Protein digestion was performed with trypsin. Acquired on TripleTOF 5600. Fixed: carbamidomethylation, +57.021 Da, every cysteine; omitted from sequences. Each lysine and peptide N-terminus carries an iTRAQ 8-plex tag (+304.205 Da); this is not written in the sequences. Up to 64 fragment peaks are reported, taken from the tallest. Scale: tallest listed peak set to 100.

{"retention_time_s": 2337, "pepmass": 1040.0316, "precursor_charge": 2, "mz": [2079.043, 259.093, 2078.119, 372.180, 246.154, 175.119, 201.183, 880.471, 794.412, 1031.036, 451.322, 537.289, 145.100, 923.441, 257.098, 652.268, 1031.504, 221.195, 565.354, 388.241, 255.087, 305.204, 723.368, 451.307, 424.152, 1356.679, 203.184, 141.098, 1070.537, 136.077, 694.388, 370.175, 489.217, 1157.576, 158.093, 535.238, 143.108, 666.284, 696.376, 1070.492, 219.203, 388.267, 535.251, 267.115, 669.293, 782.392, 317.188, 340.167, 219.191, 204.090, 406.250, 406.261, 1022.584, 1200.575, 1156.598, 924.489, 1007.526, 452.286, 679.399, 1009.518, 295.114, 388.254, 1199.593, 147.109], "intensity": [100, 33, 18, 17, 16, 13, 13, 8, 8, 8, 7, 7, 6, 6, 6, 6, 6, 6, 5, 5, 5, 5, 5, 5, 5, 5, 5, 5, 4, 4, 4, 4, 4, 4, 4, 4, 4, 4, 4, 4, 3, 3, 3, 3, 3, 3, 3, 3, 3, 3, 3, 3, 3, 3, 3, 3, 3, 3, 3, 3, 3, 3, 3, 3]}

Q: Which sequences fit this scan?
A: {"TMWAEFEWENK": "99%"}

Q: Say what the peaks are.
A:
b1: 406.261
y1: 451.322
y2: 565.354
b3: 723.368
b4: 794.412
y4: 880.471
y5: 1009.518
precursor-H2O^2: 1031.036
precursor-NH3^2: 1031.504
b6: 1070.537
y6: 1156.598
b7: 1199.593
y8: 1356.679
precursor: 2079.043

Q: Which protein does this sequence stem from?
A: Coatomer subunit beta (Ahy_B09g094594, A0A444XBN7), residues 845 to 855 (other genes whose proteins hold it: 2).

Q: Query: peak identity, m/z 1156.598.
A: m/z: 1156.598 | Ion: y6 | Description: the last 6 residues (FEWENK), charge 1+